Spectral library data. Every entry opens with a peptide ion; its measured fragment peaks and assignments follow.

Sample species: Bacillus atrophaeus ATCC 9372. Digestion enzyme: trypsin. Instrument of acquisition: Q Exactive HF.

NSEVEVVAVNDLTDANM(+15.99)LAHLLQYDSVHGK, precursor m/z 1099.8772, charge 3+
229.12 256 int EV
313.11 233 b3-H2O
331.12 999 b3
341.19 513 y3
430.19 536 b4
527.29 521 y5
541.22 283 b5-H2O
559.24 577 b5
640.29 258 b6-H2O
641.28 235 b6-NH3
642.32 234 y6
658.30 582 b6
805.38 256 y7
811.38 246 b8-NH3
828.41 293 b8
933.44 344 y8
1014.99 232 y18^2
1015.48 239
1046.51 311 y9
1072.04 246
1129.55 226
1154.06 278 y21-CH4SO^2
1160.59 235
1186.08 500 y21^2
1186.57 938
1203.59 315
1206.52 298
1235.59 424 y22^2
1239.11 489 y23-CH4SO^2
1256.59 226
1271.12 770 y23^2
1288.63 340
1296.65 286 y11
1320.66 719 y24^2
1322.14 442
1342.66 279
1370.17 267 y25^2
1403.19 379
1434.70 352 y26^2
1600.77 239
Confidence: confident

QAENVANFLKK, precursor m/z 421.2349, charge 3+
102.06 446 Imm-E
120.08 600 Imm-F
129.10 999 y1-H2O
130.09 295 y1-NH3
136.08 308
143.12 261 int VA-CO
147.11 470 y1
155.08 830
171.11 189 int VA
182.09 166 b2-H2O
183.08 390 b2-NH3
186.09 181 int AN
186.12 331
204.13 175
226.08 180 int EN-H2O
234.12 160 int NF-CO
242.19 250 int LK
244.09 175 int EN
262.12 204 int NF
275.21 377 y2
280.13 143
333.15 245 int ANF
360.72 271 y6^2
375.20 242 int NFL
388.29 300 y3
425.18 905 b4-H2O
426.17 302
443.19 265 b4
472.29 388
496.25 170
522.79 173 y9-H2O^2
524.25 616 b5-H2O
525.23 428 b5-NH3
535.36 418 y4
632.38 233 y5-NH3
649.40 811 y5
672.40 428
703.41 158 y6-NH3
720.44 740 y6
743.44 163
Confidence: confident

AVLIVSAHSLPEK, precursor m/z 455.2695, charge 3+
102.05 67 Imm-E
110.07 85 Imm-H
120.08 167
129.10 414 y1-H2O
130.09 118 y1-NH3
136.08 153
143.12 999 a2
147.11 229 y1
171.11 396 b2
175.12 109
185.16 217 int VL-CO
197.13 72
199.18 512 int LI-CO
207.11 88
213.16 73 int VL
227.17 271 int LI
284.19 80 b3
288.20 67
317.22 69
355.69 73 y6^2
373.21 221 y3
402.25 65
425.71 75
434.73 132 y8^2
478.24 76
484.26 246 y9^2
496.25 88
540.81 95 y10^2
548.28 73
573.32 97 y5
577.31 88
588.33 59
595.32 71
597.82 100
708.40 66
710.38 106 y6
781.42 79 y7
868.45 344 y8
879.50 60
967.52 243 y9
Confidence: confident

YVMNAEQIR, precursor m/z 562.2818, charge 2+
84.04 60 Imm-E-H2O
84.08 225
86.10 312 Imm-L/I
104.05 132 Imm-M
119.68 52
120.08 72
124.00 48
129.10 306
130.09 72
136.08 907 Imm-Y
147.11 97
175.12 142 y1
175.89 53
201.12 131
235.14 999 a2
246.09 58 int MN
253.09 138
263.14 298 b2
416.26 81 y3
418.49 45
426.69 51
498.03 44
545.30 131 y4
616.34 221 y5
713.36 67 y6-NH3
730.38 415 y6
748.39 67
861.42 859 y7
870.53 146
872.38 55
897.97 47
947.79 43
960.49 79 y8
Confidence: confident

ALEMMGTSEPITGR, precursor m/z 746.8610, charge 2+
129.10 120
130.09 32
147.11 71
157.13 357 a2
175.12 49 y1
185.13 415 b2
232.14 69 y2
233.09 51 int EM-CO
243.13 36 int LE
261.09 96 int EM
314.17 425 b3
333.19 85 y3
352.19 74
369.21 63 int PITG
374.12 40 int EMM-H2O
392.13 37 int EMM
445.21 135 b4
463.16 46
483.22 53
496.16 44
500.25 40
543.32 472 y5
672.37 109 y6
674.29 42
683.30 50
738.36 33
759.40 275 y7
860.44 219 y8
899.47 108
900.45 53 y9-NH3
917.47 999 y9
919.46 50
1030.49 65 y10-H2O
1031.48 41 y10-NH3
1048.51 410 y10
1179.55 225 y11
1180.57 114
1181.55 31
1308.57 86
1309.60 43
Confidence: confident

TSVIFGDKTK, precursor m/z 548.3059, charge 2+
84.04 44
84.08 91 Imm-K-NH3
86.10 232 Imm-L/I
99.64 48
107.45 45
110.07 42
116.07 46
120.08 86 Imm-F
129.10 328 y1-H2O
143.08 54
147.11 112 y1
157.10 60
161.09 261 a2
171.08 132 b2-H2O
175.12 46
185.16 193 int VI-CO
187.11 80 int SV
189.09 375 b2
213.16 90 int VI
244.13 67 int DK
261.16 53 int IF
270.11 61
270.14 773 b3-H2O
284.94 43
288.16 315 b3
320.12 44 int FGD
361.55 43
373.24 53 a4
376.25 150 y3
401.24 75 b4
433.21 57 int IFGD
448.21 109 int FGDK
491.28 53 y4
497.78 48 y9^2
677.36 95 y6-H2O
695.37 999 y6
783.37 78
790.44 54 y7-H2O
808.45 692 y7
907.52 170 y8
Confidence: confident